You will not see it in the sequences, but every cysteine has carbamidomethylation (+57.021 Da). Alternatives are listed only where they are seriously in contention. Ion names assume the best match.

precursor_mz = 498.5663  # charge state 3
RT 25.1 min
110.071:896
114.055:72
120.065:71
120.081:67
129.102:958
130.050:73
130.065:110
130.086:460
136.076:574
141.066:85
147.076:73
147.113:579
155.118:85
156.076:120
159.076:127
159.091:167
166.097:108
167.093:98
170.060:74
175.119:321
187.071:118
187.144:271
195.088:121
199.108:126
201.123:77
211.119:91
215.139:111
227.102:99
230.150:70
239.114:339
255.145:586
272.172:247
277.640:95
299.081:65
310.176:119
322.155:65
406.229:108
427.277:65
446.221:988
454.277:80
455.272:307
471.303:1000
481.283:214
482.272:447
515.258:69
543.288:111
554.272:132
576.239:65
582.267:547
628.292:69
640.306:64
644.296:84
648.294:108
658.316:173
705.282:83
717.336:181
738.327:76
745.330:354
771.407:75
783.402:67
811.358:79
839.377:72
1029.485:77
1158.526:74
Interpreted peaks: {"y1": 147.11, "y4": 406.23, "y5": 543.29, "y6": 658.32, "y7": 771.41, "y9": 1029.49, "y10": 1158.53, "y11 2+": 628.29, "b2": 239.11, "y1-H2O": 129.10, "y1-NH3": 130.09, "y2-H2O": 230.15, "y6-H2O": 640.31, "b5-H2O": 576.24, "b6-H2O": 705.28, "a2": 211.12, "H immonium": 110.07}
Rank 1: HTPEEEIDHTGTK
Estimated probability: 99%
PTMs: none
Formula: C62H96N18O25
Calculated mass: 1492.6794 Da
Precursor mass error: -1.6 ppm
Intensity explained: 32%
Backbone bonds with an ion: 8 of 12
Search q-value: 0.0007
Measured neutral mass: 1492.677 Da
Specificity: one end was not made by the enzyme
Order taken from the database: H1-T2, T10-T12

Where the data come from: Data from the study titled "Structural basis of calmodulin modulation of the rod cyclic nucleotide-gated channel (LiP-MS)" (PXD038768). Taxon: Bos taurus. Experimental condition: material: rod outer segment membranes. Protease used: trypsin. Acquisition details: instrument Orbitrap Exploris 480, fragmentation HCD.